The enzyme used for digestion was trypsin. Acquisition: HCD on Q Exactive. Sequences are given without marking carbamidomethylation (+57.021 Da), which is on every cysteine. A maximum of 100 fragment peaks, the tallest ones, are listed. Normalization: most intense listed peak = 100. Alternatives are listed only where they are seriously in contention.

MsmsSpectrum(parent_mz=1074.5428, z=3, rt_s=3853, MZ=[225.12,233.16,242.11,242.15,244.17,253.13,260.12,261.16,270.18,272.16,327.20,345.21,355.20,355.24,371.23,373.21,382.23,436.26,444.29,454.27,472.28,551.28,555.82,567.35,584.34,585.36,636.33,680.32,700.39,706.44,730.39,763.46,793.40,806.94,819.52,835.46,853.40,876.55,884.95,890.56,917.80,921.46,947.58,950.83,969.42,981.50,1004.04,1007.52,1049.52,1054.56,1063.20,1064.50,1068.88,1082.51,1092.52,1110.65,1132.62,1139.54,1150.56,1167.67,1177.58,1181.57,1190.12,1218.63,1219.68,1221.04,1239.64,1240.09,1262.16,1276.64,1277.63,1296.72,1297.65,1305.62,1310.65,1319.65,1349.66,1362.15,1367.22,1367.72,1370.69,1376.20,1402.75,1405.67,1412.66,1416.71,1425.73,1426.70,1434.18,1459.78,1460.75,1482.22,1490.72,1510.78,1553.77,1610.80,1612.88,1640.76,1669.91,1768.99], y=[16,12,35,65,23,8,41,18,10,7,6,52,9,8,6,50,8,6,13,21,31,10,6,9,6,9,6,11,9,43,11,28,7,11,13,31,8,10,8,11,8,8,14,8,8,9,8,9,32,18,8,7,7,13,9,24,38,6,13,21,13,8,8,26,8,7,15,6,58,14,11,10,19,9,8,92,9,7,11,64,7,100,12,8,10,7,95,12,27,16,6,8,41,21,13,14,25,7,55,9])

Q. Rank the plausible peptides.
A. LQLGSLDQQQQVDKDLDFTQQIESGYPK
Confidence in the match: 90%

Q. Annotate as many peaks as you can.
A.
225.12,b2-17
242.15,b2
244.17,y2
355.24,b3
551.28,y5
680.32,y6
793.40,y7
884.95,y15^2
921.46,y8
1049.52,y9
1068.88,parent-17^3
1150.56,y10
1239.64,b11
1297.65,y11
1305.62,y22^2
1362.15,y23^2
1370.69,b24-18^2
1405.67,y24^2
1412.66,y12
1434.18,y25^2
1482.22,y26-17^2
1490.72,y26^2
1640.76,y14